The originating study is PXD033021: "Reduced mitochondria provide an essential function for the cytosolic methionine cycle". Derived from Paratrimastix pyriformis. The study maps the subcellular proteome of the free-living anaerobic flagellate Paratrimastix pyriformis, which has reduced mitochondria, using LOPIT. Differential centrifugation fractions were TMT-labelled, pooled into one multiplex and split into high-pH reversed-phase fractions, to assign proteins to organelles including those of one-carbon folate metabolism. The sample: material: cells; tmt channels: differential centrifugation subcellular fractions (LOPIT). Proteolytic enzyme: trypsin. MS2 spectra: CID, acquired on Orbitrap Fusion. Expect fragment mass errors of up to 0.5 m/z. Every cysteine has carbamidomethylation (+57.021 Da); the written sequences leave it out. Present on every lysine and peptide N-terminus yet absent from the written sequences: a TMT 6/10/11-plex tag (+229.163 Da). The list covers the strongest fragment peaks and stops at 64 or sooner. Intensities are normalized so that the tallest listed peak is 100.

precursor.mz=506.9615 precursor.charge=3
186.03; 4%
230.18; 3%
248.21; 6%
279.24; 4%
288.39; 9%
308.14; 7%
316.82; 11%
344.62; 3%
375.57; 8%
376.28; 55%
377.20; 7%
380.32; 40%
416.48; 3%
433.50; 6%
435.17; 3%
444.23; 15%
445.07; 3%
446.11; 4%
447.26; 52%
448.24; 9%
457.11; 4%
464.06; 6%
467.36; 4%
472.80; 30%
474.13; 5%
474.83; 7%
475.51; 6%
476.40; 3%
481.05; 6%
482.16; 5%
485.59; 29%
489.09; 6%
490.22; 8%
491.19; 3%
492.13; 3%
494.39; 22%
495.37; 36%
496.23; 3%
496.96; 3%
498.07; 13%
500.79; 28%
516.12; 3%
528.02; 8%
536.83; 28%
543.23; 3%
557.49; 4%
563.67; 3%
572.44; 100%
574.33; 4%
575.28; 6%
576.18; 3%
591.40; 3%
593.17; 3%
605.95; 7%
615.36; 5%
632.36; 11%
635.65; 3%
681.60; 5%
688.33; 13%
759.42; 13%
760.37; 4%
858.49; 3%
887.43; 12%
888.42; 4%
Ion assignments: y1 +K at 376.28, y2 +A at 447.26, y3 +Q at 575.28, y3²⁺ at 288.39, y4 +G at 632.36, y4²⁺ at 316.82, b4 at 688.33, b5 +A at 759.42, b5²⁺ at 380.32, b6 +Q at 887.43, b6²⁺ at 444.23, b7²⁺ +G at 472.80, b8²⁺ +Q at 536.83, b9²⁺ +A at 572.44, y4-NH3 at 615.36, y1 isotope at 377.20, y2 isotope at 448.24, y3 isotope at 576.18, b6 isotope at 888.42
Peptide candidates:
- LMVDAQGQAK [very high, 99%]
Molecular formula: C60[13C]8H117N15[15N]2O19S
Monoisotopic mass: 1517.8641 Da
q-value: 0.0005
Protein: Nucleolin S homeolog (PAPYR_8034, A0ABQ8UBH7)
Residues: 389-398
Observed mass: 1517.863 Da